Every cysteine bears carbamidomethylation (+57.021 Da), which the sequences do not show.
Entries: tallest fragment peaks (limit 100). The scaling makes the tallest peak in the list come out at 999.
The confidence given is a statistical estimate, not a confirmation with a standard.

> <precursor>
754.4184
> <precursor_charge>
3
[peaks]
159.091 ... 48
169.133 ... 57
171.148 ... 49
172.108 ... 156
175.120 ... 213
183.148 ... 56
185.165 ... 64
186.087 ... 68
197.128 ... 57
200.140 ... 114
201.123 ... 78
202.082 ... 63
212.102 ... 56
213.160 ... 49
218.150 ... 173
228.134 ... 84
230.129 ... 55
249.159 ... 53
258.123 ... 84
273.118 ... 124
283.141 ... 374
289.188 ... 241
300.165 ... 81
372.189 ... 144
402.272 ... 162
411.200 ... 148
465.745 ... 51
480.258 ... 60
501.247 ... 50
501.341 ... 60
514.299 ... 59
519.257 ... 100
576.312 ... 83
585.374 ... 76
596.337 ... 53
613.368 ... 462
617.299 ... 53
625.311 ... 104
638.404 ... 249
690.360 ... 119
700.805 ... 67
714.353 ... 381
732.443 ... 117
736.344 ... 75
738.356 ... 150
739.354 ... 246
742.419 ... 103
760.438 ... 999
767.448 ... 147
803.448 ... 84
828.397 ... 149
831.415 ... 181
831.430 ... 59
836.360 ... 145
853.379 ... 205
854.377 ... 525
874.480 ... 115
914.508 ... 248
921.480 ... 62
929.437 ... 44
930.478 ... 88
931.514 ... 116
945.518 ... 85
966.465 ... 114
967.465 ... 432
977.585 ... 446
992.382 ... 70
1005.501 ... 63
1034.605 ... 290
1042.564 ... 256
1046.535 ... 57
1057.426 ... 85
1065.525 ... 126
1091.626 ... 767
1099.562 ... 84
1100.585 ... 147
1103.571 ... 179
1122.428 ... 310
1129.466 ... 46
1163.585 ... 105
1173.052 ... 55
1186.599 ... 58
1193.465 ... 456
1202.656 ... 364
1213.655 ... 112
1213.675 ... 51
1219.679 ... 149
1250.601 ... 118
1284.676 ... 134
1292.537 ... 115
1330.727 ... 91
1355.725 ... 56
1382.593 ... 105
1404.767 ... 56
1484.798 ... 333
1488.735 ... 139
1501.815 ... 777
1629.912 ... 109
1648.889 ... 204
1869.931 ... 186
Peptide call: KINSAVFPGQQGGPLEHVIAAK (confident, 99%)
Molecular formula: C102H165N29O29 | Precursor error: +0.3 ppm | Bond coverage: 15 of 21 | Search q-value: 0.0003 | From protein: Serine hydroxymethyltransferase (glyA1, A0ABY3YXY0) | Location: 249-270 | Organism: Streptomyces rimosus | Precursor neutral mass: 2260.233 Da
Peak labels: 760.438 [b7], 1501.815 [y15], 1091.626 [y11], 613.368 [b6], 977.585 [y9], 283.141 [internal PGQ], 1202.656 [y12-NH3], 1484.798 [y15-NH3], 1034.605 [y10], 1042.564 [b10], 638.404 [y6], 914.508 [b9], 289.188 [y3], 1648.889 [y16], 218.150 [y2], 402.272 [y4], 1219.679 [y12], 411.200 [internal PGQQ], 767.448 [y7], 372.189 [internal NSAV], 1284.676 [b13], 273.118 [internal NSA], 732.443 [a7], 874.480 [y17^2+], 200.140 [y2-H2O], 742.419 [b7-H2O], 1330.727 [y13-NH3], 228.134 [internal IN], 576.312 [internal PLEHV], 201.123 [y2-NH3], 585.374 [a6], 186.087 [internal GQ], 185.165 [internal VI-CO], 202.082 [internal NS], 921.480 [b18-H2O^2+], 501.341 [y5], 514.299 [b5], 212.102 [internal GGP], 1404.767 [y14], 596.337 [b6-NH3], 213.160 [internal VI]

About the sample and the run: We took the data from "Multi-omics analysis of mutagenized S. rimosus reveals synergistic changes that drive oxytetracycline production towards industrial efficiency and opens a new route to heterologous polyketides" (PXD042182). The sample under study is from Streptomyces rimosus subsp. rimosus. The sample: material: cells. Enzyme: trypsin. The instrument in this experiment was Q Exactive HF. Multiply charged fragments may be listed at their singly charged m/z, since the data were charge-deconvoluted.